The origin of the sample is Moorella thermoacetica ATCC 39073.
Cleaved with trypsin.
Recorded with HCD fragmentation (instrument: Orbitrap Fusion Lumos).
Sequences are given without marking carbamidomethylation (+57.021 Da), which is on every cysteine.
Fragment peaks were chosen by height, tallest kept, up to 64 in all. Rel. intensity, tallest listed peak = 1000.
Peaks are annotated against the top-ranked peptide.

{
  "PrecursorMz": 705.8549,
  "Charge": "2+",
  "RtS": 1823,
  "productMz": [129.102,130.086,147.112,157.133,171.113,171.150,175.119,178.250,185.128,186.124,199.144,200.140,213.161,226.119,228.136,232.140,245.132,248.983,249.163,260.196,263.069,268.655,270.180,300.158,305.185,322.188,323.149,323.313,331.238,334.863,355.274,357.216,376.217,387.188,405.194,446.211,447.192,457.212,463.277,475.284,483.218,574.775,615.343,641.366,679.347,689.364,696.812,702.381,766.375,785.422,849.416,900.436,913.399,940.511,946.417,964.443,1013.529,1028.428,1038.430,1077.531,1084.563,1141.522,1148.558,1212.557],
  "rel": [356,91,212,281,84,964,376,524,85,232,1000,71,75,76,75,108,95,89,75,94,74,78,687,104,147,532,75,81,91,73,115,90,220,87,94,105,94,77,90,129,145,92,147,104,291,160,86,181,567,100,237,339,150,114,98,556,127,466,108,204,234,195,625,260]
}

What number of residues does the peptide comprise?
Its length is 14 residues.

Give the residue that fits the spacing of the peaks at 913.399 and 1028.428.
Taking the difference yields 115.029, in agreement with aspartate (D), residue mass 115.027.

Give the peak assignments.
y(1) 147.112; y(3) 305.185; y(4) 376.217; y(5) 475.284; y(7) 679.347; y(8) 766.375; y(9) 913.399; y(9)^2+ 457.212; y(10) 1028.428; y(11) 1141.522; y(12) 1212.557; b(2) 199.144; b(3) 270.180; y(1)-18 129.102; y(1)-17 130.086; y(7)-64 615.343; y(8)-64 702.381; y(9)-64 849.416; y(10)-64 964.443; y(12)-64 1148.558; a(2) 171.150; internal AL-28 157.133; internal VA 171.113; internal AL 185.128; internal DM(ox) 263.069; internal ALDM(ox) 447.192

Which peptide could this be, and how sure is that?
VVALDM(ox)SGM(ox)VAGTK (confident, 99%)